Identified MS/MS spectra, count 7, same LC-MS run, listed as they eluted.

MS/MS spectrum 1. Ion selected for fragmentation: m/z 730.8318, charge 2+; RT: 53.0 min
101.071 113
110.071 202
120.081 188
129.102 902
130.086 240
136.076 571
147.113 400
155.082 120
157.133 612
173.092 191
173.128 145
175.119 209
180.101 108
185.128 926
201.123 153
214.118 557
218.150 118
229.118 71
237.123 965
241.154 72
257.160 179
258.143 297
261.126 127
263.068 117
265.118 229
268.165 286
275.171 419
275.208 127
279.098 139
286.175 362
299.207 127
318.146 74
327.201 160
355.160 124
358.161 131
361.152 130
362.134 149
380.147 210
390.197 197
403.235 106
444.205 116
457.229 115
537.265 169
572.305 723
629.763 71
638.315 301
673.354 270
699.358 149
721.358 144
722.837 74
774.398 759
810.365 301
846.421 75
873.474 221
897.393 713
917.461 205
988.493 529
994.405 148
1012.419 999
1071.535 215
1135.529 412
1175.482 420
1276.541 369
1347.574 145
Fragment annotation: y1 +K (147.113), y2 +Q (275.171), y3 +D (390.197), y4 +F (537.265), y5 +T (638.315), y7 +GD (810.365), y8 +S (897.393), y9 +D (1012.419), y10 +Y (1175.482), y11 +T (1276.541), y12 +A (1347.574), b2 +LA (185.128), b3 +T (286.175), y1-18 (129.102), y1-17 (130.086), y2-18 (257.160), y2-17 (258.143), y9-18 (994.405), y11-18^2 (629.763), b3-18 (268.165), a2 (157.133), internal AT-18 (155.082), internal AT (173.092), internal TY-28 (237.123), internal TY (265.118), internal YD (279.098), internal TYD-18 (362.134), internal TYD (380.147), imm(Q) (101.071), imm(F) (120.081), imm(Y) (136.076)
Ranking:
- LATYDSGDTFDQK, 0.99
Share of listed intensity explained: 62% | Cleavages seen: 11 of 12 | Measured neutral mass: 1459.649 Da
Further peaks fit a co-eluting peptide: GGVIM[+15.9949]DVTTPEQAK, charge 2, m/z 731.36; its peaks: b3 (214.118), y2 (218.150), b4 (327.201), y5 (572.305), y6 (673.354), y7 (774.398), y9 (988.493), y10 (1135.529)

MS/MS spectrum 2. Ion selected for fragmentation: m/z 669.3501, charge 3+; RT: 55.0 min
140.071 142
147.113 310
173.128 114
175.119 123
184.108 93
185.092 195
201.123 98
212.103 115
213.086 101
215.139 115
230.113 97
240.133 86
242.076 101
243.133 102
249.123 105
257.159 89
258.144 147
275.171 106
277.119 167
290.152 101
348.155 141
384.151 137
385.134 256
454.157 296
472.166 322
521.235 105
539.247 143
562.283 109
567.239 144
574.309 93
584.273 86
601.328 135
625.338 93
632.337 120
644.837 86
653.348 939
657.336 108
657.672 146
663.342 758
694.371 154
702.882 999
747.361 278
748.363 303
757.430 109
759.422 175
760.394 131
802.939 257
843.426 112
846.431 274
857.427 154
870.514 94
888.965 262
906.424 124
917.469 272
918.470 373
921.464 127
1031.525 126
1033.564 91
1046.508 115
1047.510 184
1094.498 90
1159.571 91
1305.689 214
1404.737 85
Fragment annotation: y1 +K (147.113), y2 +Q (275.171), y6 (601.328), y7 +R (757.430), y8 +I (870.514), y10^2 +NY (574.309), y12 +GT (1305.689), y12^2 (653.348), y13^2 +V (702.882), y14^2 +I (759.422), y15^2 +S (802.939), y17^2 +GD (888.965), b2 +QT (230.113), y2-18 (257.159), y2-17 (258.144), y12-17^2 (644.837), y13-17^2 (694.371), b2-18 (212.103), b2-17 (213.086), b4-18 (384.151), b4-17 (385.134), b5-17 (472.166), b17-18^2 (857.427), b18-18^2 (921.464), prec-18^3 (663.342), internal SI-28 (173.128), internal PS (185.092), internal SI (201.123)
Ranking:
- QTGDSIVGTNYIRPSAAQK, 0.99
Share of listed intensity explained: 56% | Cleavages seen: 11 of 18 | Measured neutral mass: 2005.028 Da

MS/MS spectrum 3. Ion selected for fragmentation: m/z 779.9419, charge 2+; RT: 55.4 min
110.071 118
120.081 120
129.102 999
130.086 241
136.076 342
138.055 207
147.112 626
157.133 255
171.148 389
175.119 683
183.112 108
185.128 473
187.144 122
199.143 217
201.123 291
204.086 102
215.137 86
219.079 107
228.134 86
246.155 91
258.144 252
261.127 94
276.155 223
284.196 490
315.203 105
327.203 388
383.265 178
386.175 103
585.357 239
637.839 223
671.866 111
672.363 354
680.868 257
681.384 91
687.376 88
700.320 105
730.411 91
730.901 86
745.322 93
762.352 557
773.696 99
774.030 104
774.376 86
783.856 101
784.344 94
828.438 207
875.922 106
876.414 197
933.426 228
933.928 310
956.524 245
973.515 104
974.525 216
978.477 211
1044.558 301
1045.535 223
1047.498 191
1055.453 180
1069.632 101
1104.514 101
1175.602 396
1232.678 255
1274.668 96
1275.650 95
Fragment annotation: y1 +K (147.112), y2 +E (276.155), y5 +PLV (585.357), y7 +DQ (828.438), y8 +K (956.524), y9 +L (1069.632), y10 +Y (1232.678), y11^2 +Q (680.868), y12^2 +V (730.411), b2 +VV (199.143), b3 +Q (327.203), b8 (974.525), y1-18 (129.102), y1-17 (130.086), y2-18 (258.144), y11-18^2 (671.866), y11-17^2 (672.363), a2 (171.148), imm(Y) (136.076)
Ranking:
- VVQYLKDQPLVEK, 0.90
Share of listed intensity explained: 41% | Cleavages seen: 9 of 12 | Measured neutral mass: 1557.869 Da

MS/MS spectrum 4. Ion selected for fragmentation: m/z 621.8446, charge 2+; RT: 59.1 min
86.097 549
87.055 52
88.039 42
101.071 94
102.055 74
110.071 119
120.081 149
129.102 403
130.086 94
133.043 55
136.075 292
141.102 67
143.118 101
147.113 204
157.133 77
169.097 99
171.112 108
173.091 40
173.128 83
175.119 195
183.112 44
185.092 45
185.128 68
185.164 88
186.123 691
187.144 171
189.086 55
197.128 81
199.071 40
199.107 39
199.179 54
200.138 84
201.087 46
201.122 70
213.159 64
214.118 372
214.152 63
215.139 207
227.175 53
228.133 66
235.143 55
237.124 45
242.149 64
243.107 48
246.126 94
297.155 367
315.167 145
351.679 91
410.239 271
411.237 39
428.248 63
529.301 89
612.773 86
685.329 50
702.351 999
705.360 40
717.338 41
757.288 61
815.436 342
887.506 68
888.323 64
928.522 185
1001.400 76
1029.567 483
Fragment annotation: y1 +R (175.119), y7 (702.351), y7^2 (351.679), y8 +L (815.436), y9 +L (928.522), y10 +T (1029.567), b2 +NV (214.118), b3 +T (315.167), b4 +L (428.248), y7-17 (685.329), b3-18 (297.155), b4-18 (410.239), a1 (87.055), a2 (186.123), internal VT-28 (173.128), internal VT-18 (183.112), internal TL-28 (187.144), internal TS (189.086), internal TL-18 (197.128), internal LL-28 (199.179), internal VT (201.122), internal TL (215.139), internal LL (227.175), imm(L/I) (86.097)
Ranking:
- NVTLLPNTSGAR, 0.90
Share of listed intensity explained: 62% | Cleavages seen: 5 of 11 | Measured neutral mass: 1241.675 Da

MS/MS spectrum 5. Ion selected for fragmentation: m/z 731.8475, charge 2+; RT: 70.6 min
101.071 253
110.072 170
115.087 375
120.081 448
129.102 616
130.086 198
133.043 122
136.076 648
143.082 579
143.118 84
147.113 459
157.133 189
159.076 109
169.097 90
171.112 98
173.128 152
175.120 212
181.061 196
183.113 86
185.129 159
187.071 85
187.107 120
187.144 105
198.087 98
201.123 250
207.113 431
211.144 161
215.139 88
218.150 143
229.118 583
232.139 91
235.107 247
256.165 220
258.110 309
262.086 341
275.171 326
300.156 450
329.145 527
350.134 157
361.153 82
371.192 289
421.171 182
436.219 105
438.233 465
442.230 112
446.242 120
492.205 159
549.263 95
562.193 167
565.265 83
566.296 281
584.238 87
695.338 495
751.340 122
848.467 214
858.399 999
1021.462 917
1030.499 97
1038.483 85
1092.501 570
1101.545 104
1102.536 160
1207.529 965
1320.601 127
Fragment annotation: y1 +K (147.113), y2 +A (218.150), y3 +G (275.171), y4 +Y (438.233), y5 +Q (566.296), y6 +E (695.338), y7 +Y (858.399), y8 +Y (1021.462), y9 +A (1092.501), y10 +D (1207.529), y11 +I (1320.601), b2 +AA (143.082), b3 +I (256.165), b4 +D (371.192), b5 +A (442.230), y1-18 (129.102), y1-17 (130.086), y2-17 (201.123), y5-17 (549.263), a2 (115.087), internal AI-28 (157.133), internal DA-28 (159.076), internal AI (185.129), internal DA (187.071), internal AY-28 (207.113), internal ID (229.118), internal AY (235.107), internal EQ (258.110), internal AID (300.156), internal DAY (350.134), internal YEQ (421.171), internal YYEQ (584.238), imm(Q) (101.071), imm(Y) (136.076)
Ranking:
- AAIDAYYEQYGAK, 0.99
Share of listed intensity explained: 73% | Cleavages seen: 11 of 12 | Measured neutral mass: 1461.680 Da

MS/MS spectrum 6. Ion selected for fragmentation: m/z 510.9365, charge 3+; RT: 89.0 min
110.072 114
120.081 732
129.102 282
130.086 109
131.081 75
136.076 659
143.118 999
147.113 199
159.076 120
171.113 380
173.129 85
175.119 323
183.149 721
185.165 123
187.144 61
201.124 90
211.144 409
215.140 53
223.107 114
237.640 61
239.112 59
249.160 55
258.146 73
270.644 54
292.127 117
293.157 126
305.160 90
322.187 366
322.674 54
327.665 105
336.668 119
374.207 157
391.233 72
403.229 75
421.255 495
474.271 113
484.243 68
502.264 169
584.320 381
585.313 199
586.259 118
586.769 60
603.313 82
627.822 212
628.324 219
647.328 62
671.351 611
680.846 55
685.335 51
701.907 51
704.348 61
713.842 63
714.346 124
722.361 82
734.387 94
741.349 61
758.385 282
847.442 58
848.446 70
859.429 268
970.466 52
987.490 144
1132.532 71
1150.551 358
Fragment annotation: y1 +R (175.119), y2 +F (322.187), y3 +V (421.255), y4 +Y (584.320), y5 +S (671.351), y6 +S (758.385), y7 +T (859.429), y8 +Q (987.490), y9 +Y (1150.551), y11^2 +PI (680.846), b2 +AV (171.113), y2-17 (305.160), y5-17^2 (327.665), y8-17 (970.466), y9-18 (1132.532), a2 (143.118), internal PI-28 (183.149), internal PI (211.144), internal YQ (292.127), internal PIY (374.207), internal PIYQ (502.264), internal PIYQT (603.313), imm(F) (120.081), imm(Y) (136.076)
Ranking:
- AVPIYQTSSYVFR, 0.99
Share of listed intensity explained: 67% | Cleavages seen: 10 of 12 | Measured neutral mass: 1529.788 Da

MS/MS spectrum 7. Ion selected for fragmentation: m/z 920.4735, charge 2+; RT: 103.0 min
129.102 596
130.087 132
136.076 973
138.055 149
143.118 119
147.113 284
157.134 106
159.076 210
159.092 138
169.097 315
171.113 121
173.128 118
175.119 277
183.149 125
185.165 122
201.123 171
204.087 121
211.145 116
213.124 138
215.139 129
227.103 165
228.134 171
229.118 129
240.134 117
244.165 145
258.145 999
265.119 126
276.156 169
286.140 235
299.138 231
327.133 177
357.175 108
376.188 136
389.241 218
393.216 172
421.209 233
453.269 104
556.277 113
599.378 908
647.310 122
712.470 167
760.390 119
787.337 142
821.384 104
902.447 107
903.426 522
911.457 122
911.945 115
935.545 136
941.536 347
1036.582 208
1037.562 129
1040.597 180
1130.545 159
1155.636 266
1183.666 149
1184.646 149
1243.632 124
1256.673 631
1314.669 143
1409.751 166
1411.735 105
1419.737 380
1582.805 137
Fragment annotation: y1 +K (147.113), y2 +E (276.156), y3 +I (389.241), y5 +PI (599.378), y6 +L (712.470), y8 +ND (941.536), y9 +V (1040.597), y10 +D (1155.636), y11 +T (1256.673), y12 +Y (1419.737), y13 +Y (1582.805), b2 +TG (159.076), b3 +V (258.145), b4 +Y (421.209), y1-18 (129.102), y1-17 (130.087), b3-18 (240.134), a4 (393.216), internal LP-28 (183.149), internal DL-28 (201.123), internal LP (211.145), internal DL (229.118), internal YT (265.119), internal YY-28 (299.138), internal YY (327.133), internal PIIE (453.269), imm(Y) (136.076)
Ranking:
- TGVYYTDVNDLPIIEK, 0.99
Share of listed intensity explained: 59% | Cleavages seen: 12 of 15 | Measured neutral mass: 1838.932 Da

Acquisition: The peptides come from proteins digested with trypsin.